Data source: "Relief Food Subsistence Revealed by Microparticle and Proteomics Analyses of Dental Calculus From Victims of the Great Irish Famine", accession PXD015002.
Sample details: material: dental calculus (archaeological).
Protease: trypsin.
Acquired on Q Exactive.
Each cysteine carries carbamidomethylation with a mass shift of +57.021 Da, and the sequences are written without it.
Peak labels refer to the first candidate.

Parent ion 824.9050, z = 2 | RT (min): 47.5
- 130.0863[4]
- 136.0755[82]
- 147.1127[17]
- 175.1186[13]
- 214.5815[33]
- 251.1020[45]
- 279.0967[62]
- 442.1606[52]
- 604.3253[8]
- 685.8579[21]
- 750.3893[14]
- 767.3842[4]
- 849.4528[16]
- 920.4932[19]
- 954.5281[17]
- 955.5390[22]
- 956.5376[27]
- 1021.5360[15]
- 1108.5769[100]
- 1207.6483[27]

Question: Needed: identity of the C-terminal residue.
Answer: Lysine (K)

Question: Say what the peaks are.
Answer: {"147.11": "y1 +K", "750.39": "y6", "849.45": "y7 +V", "920.49": "y8 +A", "1021.54": "y9 +T", "1108.58": "y10 +S", "1207.65": "y11 +V", "604.33": "y11++", "685.86": "y12++ +Y", "767.38": "y13++ +Y", "279.10": "b2 +DY", "442.16": "b3 +Y", "130.09": "y1-NH3", "251.10": "a2", "136.08": "immonium Y"}

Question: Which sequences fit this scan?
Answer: DYYVSTAVCRSTVK (prob. 99%)